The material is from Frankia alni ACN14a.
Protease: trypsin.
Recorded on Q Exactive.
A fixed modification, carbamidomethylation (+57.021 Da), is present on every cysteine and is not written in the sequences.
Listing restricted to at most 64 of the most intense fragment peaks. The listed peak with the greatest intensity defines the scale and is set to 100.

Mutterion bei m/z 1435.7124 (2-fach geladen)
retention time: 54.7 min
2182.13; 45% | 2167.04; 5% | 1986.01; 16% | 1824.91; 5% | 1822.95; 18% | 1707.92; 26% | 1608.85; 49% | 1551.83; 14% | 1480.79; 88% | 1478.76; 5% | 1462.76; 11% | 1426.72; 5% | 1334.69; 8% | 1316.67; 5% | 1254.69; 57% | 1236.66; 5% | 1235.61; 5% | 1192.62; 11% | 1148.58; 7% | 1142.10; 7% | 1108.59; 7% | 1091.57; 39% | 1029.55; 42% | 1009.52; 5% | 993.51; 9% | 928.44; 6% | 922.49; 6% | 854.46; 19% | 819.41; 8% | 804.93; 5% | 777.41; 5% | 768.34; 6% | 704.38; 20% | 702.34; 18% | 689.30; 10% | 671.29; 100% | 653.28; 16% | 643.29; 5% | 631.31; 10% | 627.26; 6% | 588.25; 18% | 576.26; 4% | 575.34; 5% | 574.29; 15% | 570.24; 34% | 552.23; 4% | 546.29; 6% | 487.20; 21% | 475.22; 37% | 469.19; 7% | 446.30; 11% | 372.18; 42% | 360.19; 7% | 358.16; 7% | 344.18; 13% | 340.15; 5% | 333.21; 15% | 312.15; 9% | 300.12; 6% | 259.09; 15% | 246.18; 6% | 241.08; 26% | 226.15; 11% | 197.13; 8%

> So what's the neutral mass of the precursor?
Subtract 1.00728 from the m/z and multiply the result by 2: 2869.410 Da.

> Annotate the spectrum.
{"246.18": "y2 +VK", "333.21": "y3 +S", "446.30": "y4 +L", "575.34": "y5 +E", "704.38": "y6 +E", "819.41": "y7 +D", "1029.55": "y9 +PI", "1254.69": "y11 +PK", "1480.79": "y13 +PE", "1551.83": "y14 +A", "1608.85": "y15 +G", "804.93": "y15^2", "1707.92": "y16 +V", "854.46": "y16^2", "1822.95": "y17 +D", "1986.01": "y18 +Y", "993.51": "y18^2", "2182.13": "y20 +PV", "1091.57": "y20^2", "1142.10": "y21^2 +T", "1192.62": "y22^2 +T", "259.09": "b2 +(+42.01)-SE", "372.18": "b3 +I", "487.20": "b4 +D", "588.25": "b5 +T", "689.30": "b6 +T", "2167.04": "b20", "241.08": "b2-H2O", "469.19": "b4-H2O", "570.24": "b5-H2O", "671.29": "b6-H2O", "768.34": "b7-H2O", "344.18": "a3", "1426.72": "precursor-H2O^2", "197.13": "internal PV", "226.15": "internal PK", "340.15": "internal EID-H2O", "358.16": "internal EID", "360.19": "internal PVY", "475.22": "internal PVYD", "574.29": "internal PVYDV", "631.31": "internal PVYDVG"}

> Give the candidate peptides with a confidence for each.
{"(+42.01)-SEIDTTPVYDVGAPEPKPIDEELSVK": "99%"}

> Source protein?
Uncharacterized protein (FRAAL5837, Q0RDK0), residues 2 to 27.

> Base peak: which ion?
At m/z 671.29 the ion is b6-H2O, which denotes the first 6 residues (SEIDTT), charge 1+ after loss of water.

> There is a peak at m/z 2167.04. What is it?
The ion b20 accounts for m/z 2167.04: the first 20 residues (SEIDTTPVYDVGAPEPKPID), charge 1+.